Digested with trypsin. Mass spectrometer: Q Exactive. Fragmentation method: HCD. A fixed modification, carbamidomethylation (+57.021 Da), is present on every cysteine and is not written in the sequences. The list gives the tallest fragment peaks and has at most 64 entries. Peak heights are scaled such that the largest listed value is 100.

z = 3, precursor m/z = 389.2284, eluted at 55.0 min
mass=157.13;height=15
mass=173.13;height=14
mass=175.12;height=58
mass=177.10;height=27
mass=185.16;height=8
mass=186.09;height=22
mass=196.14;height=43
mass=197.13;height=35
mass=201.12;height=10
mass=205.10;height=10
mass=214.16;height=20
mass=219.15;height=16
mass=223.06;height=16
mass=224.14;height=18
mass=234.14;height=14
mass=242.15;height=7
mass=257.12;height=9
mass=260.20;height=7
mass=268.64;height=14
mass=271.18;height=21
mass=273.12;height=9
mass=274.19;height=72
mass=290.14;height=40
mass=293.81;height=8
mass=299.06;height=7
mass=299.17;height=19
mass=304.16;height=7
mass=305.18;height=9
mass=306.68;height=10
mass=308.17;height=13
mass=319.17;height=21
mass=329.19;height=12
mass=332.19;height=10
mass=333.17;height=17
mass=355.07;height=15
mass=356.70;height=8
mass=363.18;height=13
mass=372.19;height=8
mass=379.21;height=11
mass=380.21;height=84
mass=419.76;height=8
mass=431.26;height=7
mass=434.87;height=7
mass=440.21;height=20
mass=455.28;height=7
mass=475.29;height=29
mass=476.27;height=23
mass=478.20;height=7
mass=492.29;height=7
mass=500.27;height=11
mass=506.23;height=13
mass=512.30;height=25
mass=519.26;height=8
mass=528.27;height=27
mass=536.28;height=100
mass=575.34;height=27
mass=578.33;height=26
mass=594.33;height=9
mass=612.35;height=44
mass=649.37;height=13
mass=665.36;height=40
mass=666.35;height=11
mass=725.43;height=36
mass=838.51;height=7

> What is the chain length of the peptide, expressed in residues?
13 amino acid residues.

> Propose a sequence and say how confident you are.
AAGGAIIHGIASK
P(correct): 99%
Other possibilities: -

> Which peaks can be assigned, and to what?
y2 234.14, y3 305.18, y5 475.29, y6 612.35, y6 2+ 306.68, y7 725.43, y8 838.51, y8 2+ 419.76, y9 2+ 455.28, y11 2+ 512.30, b4 257.12, y4-NH3 2+ 201.12, y6-H2O 594.33

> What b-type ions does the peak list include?
b4.

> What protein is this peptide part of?
Hydrogenase small subunit (mbhS1, O66894), residues 332 to 344.

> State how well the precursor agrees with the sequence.
Taking 389.2278 as the calculated m/z, the error equals +1.6 ppm.

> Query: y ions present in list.
y2, y3, y5, y6, y7, y8, y9 and y11.